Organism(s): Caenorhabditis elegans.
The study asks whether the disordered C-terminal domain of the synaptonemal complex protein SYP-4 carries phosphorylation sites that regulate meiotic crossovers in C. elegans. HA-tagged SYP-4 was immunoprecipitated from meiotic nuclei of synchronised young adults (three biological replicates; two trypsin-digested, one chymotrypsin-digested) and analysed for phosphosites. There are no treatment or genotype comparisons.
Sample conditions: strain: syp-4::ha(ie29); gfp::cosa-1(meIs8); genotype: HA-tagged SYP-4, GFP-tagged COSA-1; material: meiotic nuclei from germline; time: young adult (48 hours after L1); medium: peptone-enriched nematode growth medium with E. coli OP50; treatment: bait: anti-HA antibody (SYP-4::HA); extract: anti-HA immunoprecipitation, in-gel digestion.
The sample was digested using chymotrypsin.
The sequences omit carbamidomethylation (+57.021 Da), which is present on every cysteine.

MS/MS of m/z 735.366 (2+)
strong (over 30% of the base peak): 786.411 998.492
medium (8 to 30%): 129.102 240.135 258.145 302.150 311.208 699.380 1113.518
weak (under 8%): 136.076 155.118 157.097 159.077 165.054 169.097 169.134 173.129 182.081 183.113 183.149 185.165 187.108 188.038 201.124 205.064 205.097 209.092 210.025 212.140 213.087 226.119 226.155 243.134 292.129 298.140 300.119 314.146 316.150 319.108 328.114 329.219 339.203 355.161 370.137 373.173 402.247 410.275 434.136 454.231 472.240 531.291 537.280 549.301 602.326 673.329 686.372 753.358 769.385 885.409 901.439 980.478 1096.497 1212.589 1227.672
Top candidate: VGTVDPDSPAERGGL
Assignment confidence: 99%
Formula: C61H100N18O24 | Calculated mass: 1468.7158 Da | Source protein: Na(+)/H(+) exchange regulatory cofactor-like protein nrfl-1 (nrfl-1, G5EDM4) | Protein positions: 39-53 | Organism: Caenorhabditis elegans | Measured neutral mass: 1468.717 Da
Matched peaks:
a2 129.102
b2 157.097
internal-GT 159.077
internal-PA 169.097
internal-TV-CO 173.129
internal-TV-H2O 183.113
internal-TV 201.124
internal-DP 213.087
b3-H2O 240.135
b3 258.145
internal-PAE 298.140
internal-PDS 300.119
internal-TVD 316.150
internal-DPD 328.114
b4-H2O 339.203
internal-GTVD 373.173
y4 402.247
b5-H2O 454.231
b5 472.240
y5 531.291
y6 602.326
y7 699.380
y8-NH3 769.385
y8 786.411
y9 901.439
y10-H2O 980.478
y10 998.492
y11-NH3 1096.497
y11 1113.518
y12 1212.589